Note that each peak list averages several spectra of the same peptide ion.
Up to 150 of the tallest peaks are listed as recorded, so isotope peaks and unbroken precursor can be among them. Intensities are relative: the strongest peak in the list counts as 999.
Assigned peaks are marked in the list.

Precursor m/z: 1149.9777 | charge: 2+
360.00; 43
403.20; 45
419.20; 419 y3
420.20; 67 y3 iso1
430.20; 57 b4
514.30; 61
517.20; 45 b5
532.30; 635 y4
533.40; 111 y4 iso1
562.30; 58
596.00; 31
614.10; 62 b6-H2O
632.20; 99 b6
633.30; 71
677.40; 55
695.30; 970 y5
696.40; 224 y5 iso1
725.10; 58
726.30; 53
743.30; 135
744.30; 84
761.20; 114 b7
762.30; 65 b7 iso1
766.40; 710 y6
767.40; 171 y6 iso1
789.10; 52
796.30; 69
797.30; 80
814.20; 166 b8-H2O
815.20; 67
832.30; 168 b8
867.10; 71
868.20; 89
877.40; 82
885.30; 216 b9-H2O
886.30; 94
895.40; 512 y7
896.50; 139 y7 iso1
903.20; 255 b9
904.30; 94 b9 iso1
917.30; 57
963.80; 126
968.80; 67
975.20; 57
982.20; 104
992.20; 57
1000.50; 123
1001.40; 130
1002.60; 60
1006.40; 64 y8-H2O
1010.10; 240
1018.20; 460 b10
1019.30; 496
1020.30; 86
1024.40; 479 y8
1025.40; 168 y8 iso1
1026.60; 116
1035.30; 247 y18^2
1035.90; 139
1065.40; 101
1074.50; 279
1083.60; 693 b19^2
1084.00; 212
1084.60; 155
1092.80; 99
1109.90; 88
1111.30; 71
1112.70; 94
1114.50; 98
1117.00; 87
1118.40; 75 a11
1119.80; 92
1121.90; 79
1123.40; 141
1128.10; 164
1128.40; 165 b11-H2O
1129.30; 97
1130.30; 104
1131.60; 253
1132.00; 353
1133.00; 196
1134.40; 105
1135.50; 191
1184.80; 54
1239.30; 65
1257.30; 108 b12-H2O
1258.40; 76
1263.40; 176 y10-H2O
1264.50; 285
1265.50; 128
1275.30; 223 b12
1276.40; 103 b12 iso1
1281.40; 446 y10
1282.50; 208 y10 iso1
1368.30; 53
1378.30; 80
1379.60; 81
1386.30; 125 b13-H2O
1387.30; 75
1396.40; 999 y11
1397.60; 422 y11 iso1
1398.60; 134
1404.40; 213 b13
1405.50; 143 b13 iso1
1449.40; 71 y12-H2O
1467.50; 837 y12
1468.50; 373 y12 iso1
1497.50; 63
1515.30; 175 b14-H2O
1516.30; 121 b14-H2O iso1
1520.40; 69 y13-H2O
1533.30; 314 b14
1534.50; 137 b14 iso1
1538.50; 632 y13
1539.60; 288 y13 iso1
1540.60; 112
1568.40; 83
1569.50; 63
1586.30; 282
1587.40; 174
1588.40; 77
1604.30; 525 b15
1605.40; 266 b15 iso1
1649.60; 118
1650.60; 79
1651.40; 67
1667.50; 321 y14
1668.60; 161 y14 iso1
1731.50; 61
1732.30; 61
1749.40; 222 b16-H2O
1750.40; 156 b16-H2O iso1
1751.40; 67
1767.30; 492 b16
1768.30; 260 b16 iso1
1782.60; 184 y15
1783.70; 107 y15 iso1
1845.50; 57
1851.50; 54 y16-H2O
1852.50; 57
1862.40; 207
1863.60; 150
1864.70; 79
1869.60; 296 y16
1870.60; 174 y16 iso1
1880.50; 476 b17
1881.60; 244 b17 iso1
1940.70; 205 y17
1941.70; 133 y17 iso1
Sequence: TQEASDEAADQEEEAYLRED (almost certain)
Molecular formula: C92H139N25O44
Share of listed intensity explained: 67%
Backbone bonds with an ion: 16 of 19

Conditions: Source species: Rattus norvegicus. Fragmented by CID. Fragment masses are of low resolution, good to about 0.5 m/z.